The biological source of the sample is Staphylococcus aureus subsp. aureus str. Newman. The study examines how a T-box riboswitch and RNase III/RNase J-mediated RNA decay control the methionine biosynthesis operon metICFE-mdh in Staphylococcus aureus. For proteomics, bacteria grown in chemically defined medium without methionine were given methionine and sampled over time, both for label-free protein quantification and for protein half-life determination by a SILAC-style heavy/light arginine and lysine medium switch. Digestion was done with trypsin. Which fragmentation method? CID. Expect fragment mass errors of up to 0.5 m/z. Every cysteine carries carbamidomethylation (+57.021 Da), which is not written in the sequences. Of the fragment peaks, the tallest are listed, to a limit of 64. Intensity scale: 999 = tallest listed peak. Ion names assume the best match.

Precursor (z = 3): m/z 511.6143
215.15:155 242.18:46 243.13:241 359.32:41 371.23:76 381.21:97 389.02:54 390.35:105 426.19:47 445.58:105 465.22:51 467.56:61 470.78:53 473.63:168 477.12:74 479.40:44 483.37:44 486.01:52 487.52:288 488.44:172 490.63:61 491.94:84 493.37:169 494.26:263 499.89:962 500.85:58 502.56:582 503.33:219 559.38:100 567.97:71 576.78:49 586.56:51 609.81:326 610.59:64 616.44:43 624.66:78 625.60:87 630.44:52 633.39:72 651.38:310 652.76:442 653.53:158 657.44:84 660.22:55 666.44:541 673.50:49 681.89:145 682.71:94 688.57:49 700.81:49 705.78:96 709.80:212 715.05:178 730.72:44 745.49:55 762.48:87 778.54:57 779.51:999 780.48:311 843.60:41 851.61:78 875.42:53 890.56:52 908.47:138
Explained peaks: y3 381.21; y12^3 473.63; y4-NH3 493.37; y9^2 559.38; b10^2 576.78; y10^2 609.81; b11^2 633.39; y11-H2O^2 657.44; y11^2 666.44; y12^2 709.80; y7 843.60
Top hit: NSLTHHSFVEIIK(+8) [99%]
Elemental formula: C63[13C]6H109N17[15N]2O20
Error: -1.8 ppm
Protein match: DUF4393 domain-containing protein (NWMN_0274, A0A0H3KFS4)
Position in protein: 110-122
Species: Staphylococcus aureus
Measured neutral mass: 1531.821 Da
Residues whose order the peaks leave open: S7-E10, I12-K13